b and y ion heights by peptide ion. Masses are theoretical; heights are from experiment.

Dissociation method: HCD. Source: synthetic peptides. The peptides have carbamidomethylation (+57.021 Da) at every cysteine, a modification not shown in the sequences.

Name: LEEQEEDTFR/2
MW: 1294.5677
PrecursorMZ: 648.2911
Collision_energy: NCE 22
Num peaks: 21
175.12 12 y1
243.13 100 b2
322.19 13 y2
372.18 27 b3
398.68 2 y6++
423.24 16 y3
462.71 7 y7++
500.24 16 b4
527.23 43 y8++
538.26 30 y4
591.75 12 y9++
629.28 14 b5
667.30 47 y5
758.32 4 b6
796.35 59 y6
873.35 4 b7
924.41 42 y7
974.39 1 b8
1053.45 97 y8
1121.46 2 b9
1182.49 13 y9

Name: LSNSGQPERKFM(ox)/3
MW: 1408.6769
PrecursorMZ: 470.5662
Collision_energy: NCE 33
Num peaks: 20
166.05 20 y1
201.12 29 b2
299.16 1 y4++
313.12 15 y2
315.17 1 b3
402.20 1 b4
412.21 37 y6++
441.22 5 y3
459.22 2 b5
476.24 3 y7++
504.75 20 y8++
548.27 48 y9++
587.28 1 b6
605.29 55 y10++
648.80 97 y11++
726.36 3 y5
823.41 100 y6
951.47 5 y7
1008.49 11 y8
1095.53 6 y9

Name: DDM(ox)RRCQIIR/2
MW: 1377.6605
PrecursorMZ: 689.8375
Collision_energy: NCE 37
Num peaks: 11
175.12 100 y1
231.06 3 b2
288.20 12 y2
401.29 9 y3
423.24 9 y6++
501.29 30 y7++
574.81 36 y8++
602.78 11 b9++
632.32 26 y9++
689.38 34 y5
845.48 13 y6

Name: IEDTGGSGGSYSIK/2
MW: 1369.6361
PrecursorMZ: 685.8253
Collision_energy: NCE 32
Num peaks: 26
147.11 15 y1
243.13 96 b2
260.20 8 y2
347.23 24 y3
358.16 41 b3
399.70 1 y8++
456.72 1 y10++
459.21 10 b4
507.25 4 y11++
510.29 13 y4
516.23 3 b5
564.76 1 y12++
573.25 1 b6
597.32 9 y5
629.28 1 y13++
654.35 13 y6
660.28 1 b7
711.37 42 y7
717.30 1 b8
798.40 30 y8
855.42 47 y9
861.36 1 b10
912.44 92 y10
1013.49 51 y11
1128.52 100 y12
1257.56 24 y13

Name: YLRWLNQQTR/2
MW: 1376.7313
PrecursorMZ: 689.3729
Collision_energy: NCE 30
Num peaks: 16
175.12 52 y1
277.15 26 b2
433.26 45 b3
532.28 17 y4
551.30 22 y8++
551.79 7 b8++
602.32 18 b9++
619.34 6 b4
646.33 36 y5
732.42 21 b5
759.41 38 y6
846.46 17 b6
945.49 100 y7
974.52 21 b7
1102.58 25 b8
1203.63 25 b9

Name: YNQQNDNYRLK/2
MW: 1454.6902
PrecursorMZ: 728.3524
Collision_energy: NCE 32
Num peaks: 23
147.11 17 y1
260.20 16 y2
278.11 63 b2
406.17 29 b3
416.30 24 y3
461.74 3 y7++
525.77 8 y8++
534.23 8 b4
579.36 22 y4
589.80 24 y9++
598.76 3 b9++
646.82 44 y10++
648.27 3 b5
693.40 66 y5
763.30 4 b6
808.43 36 y6
922.47 100 y7
1040.41 1 b8
1050.53 81 y8
1178.59 39 y9
1196.51 7 b9
1292.63 8 y10
1309.59 3 b10

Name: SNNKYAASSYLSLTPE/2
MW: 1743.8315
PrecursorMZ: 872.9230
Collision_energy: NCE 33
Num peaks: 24
148.06 2 y1
202.08 4 b2
245.11 100 y2
316.13 1 b3
346.16 12 y3
418.70 1 b8++
444.22 4 b4
462.21 1 b9++
543.75 1 b10++
546.28 1 y5
600.29 1 b11++
607.28 5 b5
643.80 2 b12++
678.32 5 b6
749.36 5 b7
750.87 1 b14++
836.39 2 b8
923.42 4 b9
1067.53 1 y10
1086.49 4 b10
1199.57 2 b11
1286.60 1 b12
1399.69 1 b13
1500.73 1 b14

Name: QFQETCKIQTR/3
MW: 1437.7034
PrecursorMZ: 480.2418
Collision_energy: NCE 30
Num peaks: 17
175.12 17 y1
259.16 1 y4++
276.13 15 b2
276.17 19 y2
323.21 14 y5++
403.22 38 y6++
404.23 84 y3
453.74 60 y7++
517.31 100 y4
518.25 34 b8++
582.30 23 y9++
634.28 20 b5
645.40 41 y5
655.83 14 y10++
805.43 14 y6
906.48 13 y7
1035.53 5 y8